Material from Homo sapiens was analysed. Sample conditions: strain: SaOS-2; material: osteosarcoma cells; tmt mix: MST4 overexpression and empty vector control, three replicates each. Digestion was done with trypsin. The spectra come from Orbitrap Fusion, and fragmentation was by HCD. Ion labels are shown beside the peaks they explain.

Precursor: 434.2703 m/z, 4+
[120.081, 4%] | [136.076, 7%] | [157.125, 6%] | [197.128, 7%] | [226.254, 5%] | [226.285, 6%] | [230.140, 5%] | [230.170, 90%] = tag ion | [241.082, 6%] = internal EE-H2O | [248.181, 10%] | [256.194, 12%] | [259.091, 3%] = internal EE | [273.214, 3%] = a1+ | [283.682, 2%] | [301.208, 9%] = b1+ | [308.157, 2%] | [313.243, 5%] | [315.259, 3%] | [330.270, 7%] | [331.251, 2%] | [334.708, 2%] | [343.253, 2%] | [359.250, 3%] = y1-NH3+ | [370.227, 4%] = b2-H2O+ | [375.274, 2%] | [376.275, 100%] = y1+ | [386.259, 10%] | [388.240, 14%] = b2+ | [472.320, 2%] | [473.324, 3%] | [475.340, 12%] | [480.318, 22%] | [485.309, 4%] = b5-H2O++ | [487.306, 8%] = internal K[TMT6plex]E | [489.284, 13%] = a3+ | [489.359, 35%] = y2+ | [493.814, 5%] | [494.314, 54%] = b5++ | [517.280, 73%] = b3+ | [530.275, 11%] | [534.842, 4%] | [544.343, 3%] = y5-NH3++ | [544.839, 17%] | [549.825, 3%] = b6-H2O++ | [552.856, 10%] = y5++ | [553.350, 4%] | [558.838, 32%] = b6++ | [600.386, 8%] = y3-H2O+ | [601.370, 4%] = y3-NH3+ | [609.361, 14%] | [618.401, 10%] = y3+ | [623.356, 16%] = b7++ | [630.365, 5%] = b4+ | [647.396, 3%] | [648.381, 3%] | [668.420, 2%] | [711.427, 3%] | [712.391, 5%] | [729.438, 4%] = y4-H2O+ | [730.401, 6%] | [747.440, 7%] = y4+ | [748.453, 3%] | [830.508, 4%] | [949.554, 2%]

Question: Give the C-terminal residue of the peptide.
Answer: Lysine, written K.

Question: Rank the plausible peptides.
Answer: [TMT6plex]-ASELK[TMT6plex]EEIK[TMT6plex]
Chance of being right: 99%

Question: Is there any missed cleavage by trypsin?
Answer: 1, namely after K5.